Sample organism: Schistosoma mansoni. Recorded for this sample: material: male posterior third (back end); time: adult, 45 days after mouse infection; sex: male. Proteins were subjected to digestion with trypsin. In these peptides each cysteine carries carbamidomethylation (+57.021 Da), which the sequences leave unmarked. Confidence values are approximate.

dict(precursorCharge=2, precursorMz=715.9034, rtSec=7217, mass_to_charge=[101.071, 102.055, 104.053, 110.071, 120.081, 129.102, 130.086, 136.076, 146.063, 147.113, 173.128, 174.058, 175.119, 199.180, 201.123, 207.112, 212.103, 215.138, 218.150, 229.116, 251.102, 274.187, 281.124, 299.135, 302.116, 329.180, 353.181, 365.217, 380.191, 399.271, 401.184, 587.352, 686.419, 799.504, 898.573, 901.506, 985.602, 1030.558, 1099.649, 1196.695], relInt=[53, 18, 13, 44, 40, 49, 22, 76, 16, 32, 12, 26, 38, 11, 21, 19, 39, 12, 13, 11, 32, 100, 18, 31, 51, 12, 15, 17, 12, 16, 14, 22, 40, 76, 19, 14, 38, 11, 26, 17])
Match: YAPNSVLVVVDVR
Assignment confidence: 99%
Molecular formula: C65H107N17O19 | Calculated mass: 1429.7929 Da | Error: -0.5 ppm | Backbone bonds with an ion: 9 of 12 | Order not shown by the fragments: Y1-A2, V9-D11
Explained peaks: y1 = 175.119; y2 = 274.187; y5 = 587.352; y6 = 686.419; y7 = 799.504; y8 = 898.573; y9 = 985.602; y10 = 1099.649; y11 = 1196.695; a2 = 207.112; internal-PN = 212.103; internal-PNS-H2O = 281.124; internal-PNS = 299.135; Y immonium = 136.076